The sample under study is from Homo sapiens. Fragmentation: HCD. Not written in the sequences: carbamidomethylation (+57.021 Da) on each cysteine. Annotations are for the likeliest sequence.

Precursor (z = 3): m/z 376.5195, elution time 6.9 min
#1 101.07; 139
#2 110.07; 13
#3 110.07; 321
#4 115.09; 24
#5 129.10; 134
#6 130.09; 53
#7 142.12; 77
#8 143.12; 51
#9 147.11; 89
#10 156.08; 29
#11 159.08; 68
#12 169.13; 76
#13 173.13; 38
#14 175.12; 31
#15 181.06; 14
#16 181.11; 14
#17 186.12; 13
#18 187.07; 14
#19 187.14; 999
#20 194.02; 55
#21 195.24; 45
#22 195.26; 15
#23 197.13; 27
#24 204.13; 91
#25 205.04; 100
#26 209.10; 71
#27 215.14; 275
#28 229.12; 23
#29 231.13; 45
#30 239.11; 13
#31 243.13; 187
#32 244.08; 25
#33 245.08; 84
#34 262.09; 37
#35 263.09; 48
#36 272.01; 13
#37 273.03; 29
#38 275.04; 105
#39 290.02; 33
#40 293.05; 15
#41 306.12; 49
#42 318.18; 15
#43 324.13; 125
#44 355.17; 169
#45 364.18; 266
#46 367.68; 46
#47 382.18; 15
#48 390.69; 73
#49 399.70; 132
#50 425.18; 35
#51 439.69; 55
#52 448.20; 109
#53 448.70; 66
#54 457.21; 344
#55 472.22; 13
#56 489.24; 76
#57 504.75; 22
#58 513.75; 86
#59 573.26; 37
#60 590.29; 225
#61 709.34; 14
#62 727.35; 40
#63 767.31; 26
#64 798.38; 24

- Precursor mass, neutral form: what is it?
  Neutral mass: 1126.537 Da; formula: (m/z − 1.00728) × 3.

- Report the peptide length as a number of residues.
  It has 11 residues.

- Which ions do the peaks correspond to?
  147.11 [y1+ +K], 204.13 [y2+ +G], 318.18 [y3+ +N], 489.24 [y5+ +NG], 590.29 [y6+ +T], 727.35 [y7+ +H], 364.18 [y7++], 798.38 [y8+ +A], 399.70 [y8++], 457.21 [y9++ +D], 513.75 [y10++ +I], 215.14 [b2+ +TI], 129.10 [y1-H2O+], 130.09 [y1-NH3+], 186.12 [y2-H2O+], 472.22 [y5-NH3+], 573.26 [y6-NH3+], 709.34 [y7-H2O+], 355.17 [y7-H2O++], 390.69 [y8-H2O++], 448.20 [y9-H2O++], 448.70 [y9-NH3++], 504.75 [y10-H2O++], 197.13 [b2-H2O+], 187.14 [a2+], 159.08 [int. DA-CO], 181.11 [int. AH-CO], 187.07 [int. DA], 209.10 [int. AH], 229.12 [int. ID], 239.11 [int. HT], 324.13 [int. DAH], 425.18 [int. DAHT], 110.07 [imm. H]

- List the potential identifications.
  TIDAHTNGNGK
ID confidence: firm, 99%

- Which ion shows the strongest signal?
  At m/z 187.14 the ion is a2+, which denotes the first 2 residues (TI), charge 1+, minus CO.

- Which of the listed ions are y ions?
  y1, y2, y3, y5, y6, y7, y8, y9 and y10.